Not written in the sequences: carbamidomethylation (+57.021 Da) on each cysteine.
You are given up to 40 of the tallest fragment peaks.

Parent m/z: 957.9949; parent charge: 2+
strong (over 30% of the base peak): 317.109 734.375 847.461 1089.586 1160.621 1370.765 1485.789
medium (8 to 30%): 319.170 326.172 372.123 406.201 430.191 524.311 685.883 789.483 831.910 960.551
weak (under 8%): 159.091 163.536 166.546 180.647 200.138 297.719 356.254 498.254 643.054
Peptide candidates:
1) DSNIDPIAELLSQLSGSR	99%
Modifications: none | Chemical formula: C80H135N23O31 | Monoisotopic mass: 1913.9694 Da | Matched intensity: 79% | Bond coverage: 10 of 17 | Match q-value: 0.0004
Interpreted peaks: 317.109 [b3], 319.170 [y3], 326.172 [int. IDP], 406.201 [y4], 430.191 [b4], 685.883 [y13++], 734.375 [y7], 847.461 [y8], 960.551 [y9], 1089.586 [y10], 1160.621 [y11], 1370.765 [y13], 1485.789 [y14]

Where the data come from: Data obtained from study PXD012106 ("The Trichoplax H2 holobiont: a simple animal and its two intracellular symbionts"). The sample was taken from Trichoplax sp. H2. Recorded for this sample: material: whole animals. Digestion of the proteins employed trypsin. Fragmentation was carried out by HCD, with Q Exactive as the instrument.